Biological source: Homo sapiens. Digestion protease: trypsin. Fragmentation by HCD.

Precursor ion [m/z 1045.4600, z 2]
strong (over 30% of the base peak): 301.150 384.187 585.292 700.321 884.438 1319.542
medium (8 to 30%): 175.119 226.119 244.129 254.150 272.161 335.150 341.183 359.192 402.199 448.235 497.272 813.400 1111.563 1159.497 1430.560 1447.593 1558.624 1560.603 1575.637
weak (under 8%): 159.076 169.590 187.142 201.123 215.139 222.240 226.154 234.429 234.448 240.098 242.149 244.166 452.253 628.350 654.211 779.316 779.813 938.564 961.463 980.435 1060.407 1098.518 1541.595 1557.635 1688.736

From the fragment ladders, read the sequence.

Neutral precursor mass: 2088.905 Da, from m/z 1045.4600 at charge 2+.

From a start of water plus a proton (19.018), the y ions read from the C-terminal end:
y1 175.119: +156.101 = R
y2 335.150: +160.031 = C(+57.02)
y3 448.235: +113.085 = L/I
y4 585.292: +137.057 = H
y5 700.321: +115.029 = D
y6 813.400: +113.079 = L/I
y7 884.438: +71.038 = A
y9 1159.497: +275.059 = maybe C(+57.02) + D; order not shown
y10 1319.542: +160.045 = C(+57.02)
y11 1447.593: +128.051 = Q
y12 1575.637: +128.044 = Q
y13 1688.736: +113.099 = L/I
Interval from the last y ion to the full peptide (MH+): 401.18 = an open gap

b series read N-terminus first; origin at a proton (1.007):
b2 244.129: +243.122 = maybe D + K, or R + S; order not shown
b3 301.150: +57.021 = G
b4 402.199: +101.049 = T

So far the sequence reads [243.122 Da]GTLQQC[+57.0215][275.059 Da]ALDHLC[+57.0215]R, with masses in place of the unread parts. L stands for leucine or isoleucine, which have the same mass.

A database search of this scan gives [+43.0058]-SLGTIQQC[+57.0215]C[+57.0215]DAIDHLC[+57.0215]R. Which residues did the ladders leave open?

243.122: [+43.0058]-SL, 243.122 by calculation
275.059: C[+57.0215]D, 275.058 by calculation
Calculated mass 2088.914 Da; observed 2088.905 Da.

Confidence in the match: 0.99
Peak labels: 585.292 y4, 884.438 y7, 700.321 y5, 384.187 b4-18, 1319.542 y10, 301.150 b3, 1575.637 y12, 226.119 b2-18, 448.235 y3, 335.150 y2, 1447.593 y11, 1558.624 y12-17, 1430.560 y11-17, 175.119 y1, 402.199 b4, 254.150 internal-LGT-18, 272.161 internal-LGT, 813.400 y6, 244.129 b2, 497.272 b5-18, 1159.497 y9, 779.813 y12-17^2, 1557.635 y12-18, 1688.736 y13, 779.316 y12-18^2, 242.149 internal-IQ, 980.435 y16^2, 215.139 internal-TI, 159.076 internal-GT, 187.142 internal-TI-28